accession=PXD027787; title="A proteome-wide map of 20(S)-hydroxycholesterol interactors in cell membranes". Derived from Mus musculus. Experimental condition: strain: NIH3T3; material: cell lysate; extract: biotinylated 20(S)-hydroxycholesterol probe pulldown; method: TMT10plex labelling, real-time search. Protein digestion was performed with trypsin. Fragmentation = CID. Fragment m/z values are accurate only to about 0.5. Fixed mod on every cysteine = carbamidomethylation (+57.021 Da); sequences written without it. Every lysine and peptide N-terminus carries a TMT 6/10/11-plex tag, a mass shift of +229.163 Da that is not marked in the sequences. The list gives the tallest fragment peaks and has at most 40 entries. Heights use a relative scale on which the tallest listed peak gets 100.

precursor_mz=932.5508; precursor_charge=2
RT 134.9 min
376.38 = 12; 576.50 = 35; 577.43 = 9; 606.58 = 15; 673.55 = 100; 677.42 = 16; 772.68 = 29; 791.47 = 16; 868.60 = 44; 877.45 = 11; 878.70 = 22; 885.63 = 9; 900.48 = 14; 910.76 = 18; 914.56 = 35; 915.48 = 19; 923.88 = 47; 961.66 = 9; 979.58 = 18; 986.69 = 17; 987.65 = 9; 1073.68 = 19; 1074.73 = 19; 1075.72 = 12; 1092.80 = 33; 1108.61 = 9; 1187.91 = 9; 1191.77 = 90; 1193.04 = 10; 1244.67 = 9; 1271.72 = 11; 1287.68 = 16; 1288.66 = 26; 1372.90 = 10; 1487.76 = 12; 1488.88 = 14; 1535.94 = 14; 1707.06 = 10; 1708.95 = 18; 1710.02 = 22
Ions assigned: 376.38 y1, 576.50 y3, 577.43 y3 isotope, 606.58 b3, 673.55 y4, 677.42 b4, 772.68 y5, 791.47 b5, 868.60 y6-NH3, 885.63 y6, 923.88 precursor-H2O^2, 961.66 b7-H2O, 979.58 b7, 986.69 y7, 987.65 y7 isotope, 1073.68 y8, 1074.73 b8-H2O, 1075.72 b8-H2O isotope, 1092.80 b8, 1187.91 y9, 1191.77 b9, 1271.72 b10-NH3, 1288.66 b10, 1372.90 y11, 1488.88 b12, 1535.94 y12
Possible peptides: {"VYNANSTIVPSLK": 0.99}
Modifications: only the fixed ones
Molecular formula: C79[13C]8H144N18[15N]2O24
Error: -0.1 ppm
Share of listed intensity explained: 74%
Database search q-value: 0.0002
Taxon: Mus musculus
Observed mass: 1863.087 Da
Residues the ladder does not order: S11-L12